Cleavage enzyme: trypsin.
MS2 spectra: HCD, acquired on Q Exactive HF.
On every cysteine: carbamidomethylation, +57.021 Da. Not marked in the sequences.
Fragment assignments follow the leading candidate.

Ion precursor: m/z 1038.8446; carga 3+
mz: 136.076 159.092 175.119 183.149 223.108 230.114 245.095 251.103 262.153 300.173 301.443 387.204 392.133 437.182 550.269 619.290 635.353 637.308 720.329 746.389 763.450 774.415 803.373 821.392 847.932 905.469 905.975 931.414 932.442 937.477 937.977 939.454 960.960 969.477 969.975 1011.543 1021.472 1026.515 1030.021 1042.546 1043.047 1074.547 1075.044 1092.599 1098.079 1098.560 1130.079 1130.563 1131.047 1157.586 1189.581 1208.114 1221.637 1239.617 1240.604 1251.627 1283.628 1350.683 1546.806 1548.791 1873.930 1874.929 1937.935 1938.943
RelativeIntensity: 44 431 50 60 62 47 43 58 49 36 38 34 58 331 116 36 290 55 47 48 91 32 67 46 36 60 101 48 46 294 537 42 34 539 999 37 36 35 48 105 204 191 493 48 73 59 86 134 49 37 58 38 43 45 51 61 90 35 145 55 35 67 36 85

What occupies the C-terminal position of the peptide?
R (arginine).

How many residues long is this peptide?
The peptide is 26 residues long.

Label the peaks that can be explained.
y16^2+i (969.975), y16^2 (969.477), y16-CH4SO^2+i (937.977), immonium W (159.092), b3 (437.182), y16-CH4SO^2 (937.477), y5 (635.353), y18-CH4SO^2+i (1043.047), y18^2 (1074.547), y13 (1546.806), b4 (550.269), y18-CH4SO^2 (1042.546), y6 (763.450), y16-CH4SO+i (1874.929), a2 (223.108), internal PM[+15.9949]M[+15.9949] (392.133), b2 (251.103), b5 (637.308), b21^2 (1240.604), y1 (175.119), y2 (262.153), y9 (1092.599), b6-H2O (720.329), b7-H2O (821.392), y21^2 (1239.617), immonium Y (136.076), y10 (1221.637), y16 (1937.935), b5-H2O (619.290), y16-CH4SO (1873.930), y11 (1350.683), internal WLS (387.204), y16-NH3^2 (960.960)

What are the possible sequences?
SYWLSTTQPIPM[+15.9949]M[+15.9949]PVEESEIKPYISR
Reliability: 0.99